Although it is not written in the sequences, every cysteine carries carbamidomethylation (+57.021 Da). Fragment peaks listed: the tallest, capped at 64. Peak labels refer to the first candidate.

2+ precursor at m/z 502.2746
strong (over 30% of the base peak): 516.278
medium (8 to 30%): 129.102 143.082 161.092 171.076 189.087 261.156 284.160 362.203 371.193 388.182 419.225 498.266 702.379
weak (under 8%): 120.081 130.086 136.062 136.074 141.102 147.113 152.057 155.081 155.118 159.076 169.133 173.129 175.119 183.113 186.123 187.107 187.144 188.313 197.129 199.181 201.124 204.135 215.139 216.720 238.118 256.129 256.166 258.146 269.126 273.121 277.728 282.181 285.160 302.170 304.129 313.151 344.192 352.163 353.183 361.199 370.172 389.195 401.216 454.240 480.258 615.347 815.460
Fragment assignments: y1-H2O = 129.102 | y1-NH3 = 130.086 | y1 = 147.113 | int(PG) = 155.081 | int(GT) = 159.076 | a2 = 161.092 | int(VP-CO) = 169.133 | b2-H2O = 171.076 | int(LS-CO) = 173.129 | int(LS-H2O) = 183.113 | y2-H2O = 186.123 | y2-NH3 = 187.107 | int(TL-CO) = 187.144 | b2 = 189.087 | int(VP) = 197.129 | int(LS) = 201.124 | y2 = 204.135 | int(TL) = 215.139 | int(PGT-H2O) = 238.118 | int(PGT) = 256.129 | y3 = 261.156 | int(GTGG) = 273.121 | b3-H2O = 284.160 | b3 = 302.170 | int(PGTG) = 313.151 | y4-H2O = 344.192 | y4 = 362.203 | int(PGTGG) = 370.172 | b4-H2O = 371.193 | y5-H2O = 401.216 | y5 = 419.225 | y6-H2O = 498.266 | y6 = 516.278 | y7 = 615.347 | y8 = 702.379 | y9 = 815.460
Match: STLSVPGTGGK
Match probability: 99%
PTMs: none
Elemental formula: C42H74N12O16
Calculated monoisotopic mass: 1002.5346 Da
Bonds covered: 9 of 10
Protein match: Translation initiation factor IF-2 (infB, B4F2B9)
Location: 70-80
Measured neutral mass: 1002.535 Da

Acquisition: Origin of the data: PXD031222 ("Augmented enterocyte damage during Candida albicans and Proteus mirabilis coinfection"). Species listed for the study: Candida albicans and Proteus mirabilis HI4320. Recorded for this sample: strain: HI4320; medium: KBM cell culture medium; treatment: none (unconditioned medium); time: 5 h. The digesting enzyme was trypsin. Instrument = Q Exactive HF.